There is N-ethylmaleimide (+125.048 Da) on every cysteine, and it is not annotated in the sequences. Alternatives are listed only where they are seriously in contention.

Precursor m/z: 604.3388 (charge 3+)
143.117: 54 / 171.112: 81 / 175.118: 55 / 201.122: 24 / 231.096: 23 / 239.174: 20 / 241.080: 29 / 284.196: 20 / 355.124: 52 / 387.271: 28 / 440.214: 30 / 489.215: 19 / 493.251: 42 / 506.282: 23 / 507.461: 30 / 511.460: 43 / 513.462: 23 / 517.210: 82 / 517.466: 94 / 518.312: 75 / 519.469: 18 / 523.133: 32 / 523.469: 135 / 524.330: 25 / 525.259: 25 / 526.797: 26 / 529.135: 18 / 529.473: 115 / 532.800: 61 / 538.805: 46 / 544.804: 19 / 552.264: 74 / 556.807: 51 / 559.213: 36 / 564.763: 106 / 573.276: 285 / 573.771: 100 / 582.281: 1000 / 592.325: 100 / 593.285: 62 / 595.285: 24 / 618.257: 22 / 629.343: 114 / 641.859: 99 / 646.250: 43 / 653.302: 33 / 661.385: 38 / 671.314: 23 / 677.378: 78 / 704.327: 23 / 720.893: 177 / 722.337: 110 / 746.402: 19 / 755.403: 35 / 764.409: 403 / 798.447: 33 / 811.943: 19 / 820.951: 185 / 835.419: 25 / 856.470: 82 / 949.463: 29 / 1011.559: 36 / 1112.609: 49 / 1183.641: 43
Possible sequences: {"VAISSAVATGGVHHHLVR": "99%"}
Modified residues: none
Chemical formula: C79H131N27O22
Share of listed intensity explained: 35%
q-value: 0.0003
Observed mass: 1809.995 Da
Identified fragments:
* 764.41 = y15++
* 820.95 = y16++
* 720.89 = y14++
* 592.33 = y11++
* 641.86 = y12++
* 856.47 = y17++
* 171.11 = b2
* 677.38 = y13++
* 175.12 = y1
* 143.12 = a2
* 556.81 = y10++
* 1112.61 = y10
* 1183.64 = y11
* 661.39 = y5
* 1011.56 = y9
* 755.40 = y15-H2O++
* 798.45 = y6
* 387.27 = y3
* 524.33 = y4
* 506.28 = y9++
* 284.20 = b3
* 811.94 = y16-H2O++

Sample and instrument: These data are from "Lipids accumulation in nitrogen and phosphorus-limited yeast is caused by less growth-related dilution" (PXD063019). The study covers Yarrowia lipolytica and Rhodotorula toruloides. Sample conditions: strain: IFO0880; material: cells; method: label-free data-dependent acquisition, Orbitrap Fusion Lumos. The proteins underwent trypsin digestion. Fragmented using HCD.